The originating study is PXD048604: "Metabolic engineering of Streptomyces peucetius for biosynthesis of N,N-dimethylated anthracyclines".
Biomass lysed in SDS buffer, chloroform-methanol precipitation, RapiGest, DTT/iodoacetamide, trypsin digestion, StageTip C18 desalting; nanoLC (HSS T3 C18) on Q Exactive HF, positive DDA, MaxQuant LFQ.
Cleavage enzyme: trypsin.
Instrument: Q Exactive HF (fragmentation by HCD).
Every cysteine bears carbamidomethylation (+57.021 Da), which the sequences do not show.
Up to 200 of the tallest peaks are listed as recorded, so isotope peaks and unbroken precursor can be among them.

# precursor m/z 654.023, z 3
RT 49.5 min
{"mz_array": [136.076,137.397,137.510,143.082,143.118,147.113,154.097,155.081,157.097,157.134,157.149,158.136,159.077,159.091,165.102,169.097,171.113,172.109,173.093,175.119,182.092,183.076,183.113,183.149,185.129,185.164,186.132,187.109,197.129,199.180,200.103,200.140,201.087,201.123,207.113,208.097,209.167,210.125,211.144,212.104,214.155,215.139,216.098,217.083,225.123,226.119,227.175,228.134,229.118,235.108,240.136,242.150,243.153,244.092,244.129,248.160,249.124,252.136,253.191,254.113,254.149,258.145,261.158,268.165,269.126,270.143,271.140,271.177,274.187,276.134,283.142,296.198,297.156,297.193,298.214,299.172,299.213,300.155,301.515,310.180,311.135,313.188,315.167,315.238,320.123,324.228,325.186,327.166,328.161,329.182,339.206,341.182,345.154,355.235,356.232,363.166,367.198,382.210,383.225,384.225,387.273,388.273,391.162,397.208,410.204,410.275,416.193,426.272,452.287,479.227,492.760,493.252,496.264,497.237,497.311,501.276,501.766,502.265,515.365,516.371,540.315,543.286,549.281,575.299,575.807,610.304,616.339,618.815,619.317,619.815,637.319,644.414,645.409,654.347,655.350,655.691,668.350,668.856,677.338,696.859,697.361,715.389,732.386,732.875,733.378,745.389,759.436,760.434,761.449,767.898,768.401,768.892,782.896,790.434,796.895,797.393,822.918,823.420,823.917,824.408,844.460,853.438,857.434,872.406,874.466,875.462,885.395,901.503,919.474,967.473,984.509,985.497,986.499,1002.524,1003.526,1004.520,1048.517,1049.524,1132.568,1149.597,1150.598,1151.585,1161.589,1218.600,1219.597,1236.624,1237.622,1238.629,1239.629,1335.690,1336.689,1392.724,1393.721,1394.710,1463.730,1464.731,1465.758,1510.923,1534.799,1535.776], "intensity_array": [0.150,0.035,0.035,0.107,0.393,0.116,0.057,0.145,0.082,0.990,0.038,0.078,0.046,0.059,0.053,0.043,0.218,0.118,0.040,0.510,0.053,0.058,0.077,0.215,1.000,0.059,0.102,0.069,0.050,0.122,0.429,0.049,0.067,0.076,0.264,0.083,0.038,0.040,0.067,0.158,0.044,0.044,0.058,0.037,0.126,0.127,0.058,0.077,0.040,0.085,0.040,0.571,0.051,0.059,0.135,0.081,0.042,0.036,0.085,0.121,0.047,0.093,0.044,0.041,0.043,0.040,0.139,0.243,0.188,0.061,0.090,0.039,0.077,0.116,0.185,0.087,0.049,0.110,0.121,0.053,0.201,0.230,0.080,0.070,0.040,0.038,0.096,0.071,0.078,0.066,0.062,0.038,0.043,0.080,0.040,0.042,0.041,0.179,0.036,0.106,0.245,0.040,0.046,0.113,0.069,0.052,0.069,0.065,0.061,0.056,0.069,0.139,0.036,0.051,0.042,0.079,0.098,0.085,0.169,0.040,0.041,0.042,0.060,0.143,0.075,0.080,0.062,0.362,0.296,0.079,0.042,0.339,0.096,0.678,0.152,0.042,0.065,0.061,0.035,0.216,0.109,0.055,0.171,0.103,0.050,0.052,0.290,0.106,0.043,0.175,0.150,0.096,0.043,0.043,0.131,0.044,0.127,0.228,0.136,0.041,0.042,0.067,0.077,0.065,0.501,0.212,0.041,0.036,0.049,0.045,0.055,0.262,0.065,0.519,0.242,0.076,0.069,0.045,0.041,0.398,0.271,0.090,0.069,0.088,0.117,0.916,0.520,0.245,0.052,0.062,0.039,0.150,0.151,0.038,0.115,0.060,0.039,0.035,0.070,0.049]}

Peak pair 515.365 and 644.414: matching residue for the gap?
The residue matching the gap of 129.049 is glutamate (E), residue mass 129.043.

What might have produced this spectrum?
{"ALLQAAGVSFQDDEKLVR": "99%"}

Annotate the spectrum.
mz,ion
185.129,b2
157.134,a2
1236.624,y10
242.150,int(LQ)
1237.622,y10 isotope
1002.524,y8
175.119,y1
874.466,y7
200.103,int(QA)
1149.597,y9
618.815,y10 2+
644.414,y5
619.317,y10 2+ isotope
759.436,y6
1150.598,y9 isotope
207.113,int(SF-CO)
985.497,y8-NH3
387.273,y3
1238.629,y10 2nd isotope
1003.526,y8 isotope
313.188,int(LQA)
823.420,y15-NH3 2+
696.859,y12 2+
875.462,y7 isotope
274.187,y2
298.214,b3
767.898,y14 2+
732.386,y13 2+
515.365,y4
1393.721,y12 isotope
1392.724,y12
768.401,y14 2+ isotope
575.299,y9 2+
271.140,int(QAA)
493.252,y8-NH3 2+
823.917,y15-NH3 2+ isotope
244.129,int(GVS)
226.119,int(GVS-H2O)
822.918,y15-H2O 2+
199.180,int(LL-CO)
172.109,int(QA-CO)
1219.597,y10-NH3
697.361,y12 2+ isotope
143.082,int(AA)
384.225,int(LQAA)
760.434,y6 isotope
186.132,b2 isotope
501.766,y8 2+
258.145,int(EK)
1218.600,y10-H2O
299.172,int(AAGV)
502.265,y8 2+ isotope
235.108,int(SF)
157.097,int(GV)
610.304,y10-NH3 2+
355.235,int(LLQ)
315.167,int(AGVS)
619.815,y10 2+ 2nd isotope
158.136,a2 isotope
328.161,int(QAAG)
228.134,int(AGV)
857.434,y7-NH3
1004.520,y8 2nd isotope
1534.799,y14
492.760,y8-H2O 2+
187.109,int(VS)
668.350,y11 2+
426.272,b4
986.499,y8-NH3 isotope
1335.690,y11
668.856,y11 2+ isotope
276.134,int(FQ)
244.092,int(QD)
216.098,int(QD-CO)
227.175,int(LL)
984.509,y8-H2O
1239.629,y10 3rd isotope
243.153,int(LQ) isotope
391.162,int(FQD)
214.155,int(LQ-CO)
169.097,int(VS-H2O)
345.154,int(SFQ-H2O)
497.311,b5
363.166,int(SFQ)
1132.568,y9-NH3
388.273,y3 isotope
240.136,int(EK-H2O)
516.371,y4 isotope
1336.689,y11 isotope